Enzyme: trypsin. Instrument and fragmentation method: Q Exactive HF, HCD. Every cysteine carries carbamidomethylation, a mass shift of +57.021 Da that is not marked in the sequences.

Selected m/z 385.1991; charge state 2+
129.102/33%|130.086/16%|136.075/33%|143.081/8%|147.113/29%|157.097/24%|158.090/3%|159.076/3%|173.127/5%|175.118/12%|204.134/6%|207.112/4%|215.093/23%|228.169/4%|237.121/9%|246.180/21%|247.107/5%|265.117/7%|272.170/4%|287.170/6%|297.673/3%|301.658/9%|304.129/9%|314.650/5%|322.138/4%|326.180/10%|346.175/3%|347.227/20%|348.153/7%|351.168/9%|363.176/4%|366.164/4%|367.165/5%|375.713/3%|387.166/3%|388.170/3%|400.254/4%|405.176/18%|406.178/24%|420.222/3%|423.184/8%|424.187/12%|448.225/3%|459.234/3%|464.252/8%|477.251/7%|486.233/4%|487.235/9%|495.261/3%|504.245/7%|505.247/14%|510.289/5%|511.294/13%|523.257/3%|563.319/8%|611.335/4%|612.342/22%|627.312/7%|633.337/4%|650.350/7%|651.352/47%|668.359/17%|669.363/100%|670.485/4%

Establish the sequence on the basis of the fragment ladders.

The precursor at m/z 385.1991, charge 2+, has a neutral mass of 768.384 Da.

Reading from the C-terminal end, the y series starts at water plus a proton (19.018):
y1 147.113: +128.095 = K
y2 204.134: +57.021 = G
y3 351.168: +147.034 = M(+15.99)
y4 464.252: +113.084 = L/I
y5 627.312: +163.060 = Y
Between the last y ion and the whole peptide (MH+): 142.08 = a mass that would fit A + A

So far the sequence reads (142.08 Da)YLM[+15.9949]GK, with masses in place of the unread parts. Mass does not tell L from I, so L stands for either.

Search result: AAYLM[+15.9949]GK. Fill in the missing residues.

Gap 142.08 -> AA (142.074)
Total: 768.384 Da calculated, 768.384 Da from the precursor.

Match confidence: firm, 99%
Peak labels:
147.113 → y1
204.134 → y2
351.168 → y3
464.252 → y4
627.312 → y5
143.081 → b2
129.102 → y1-H2O
130.086 → y1-NH3
287.170 → y3-CH4SO
400.254 → y4-CH4SO
563.319 → y5-CH4SO
136.075 → imm(Y)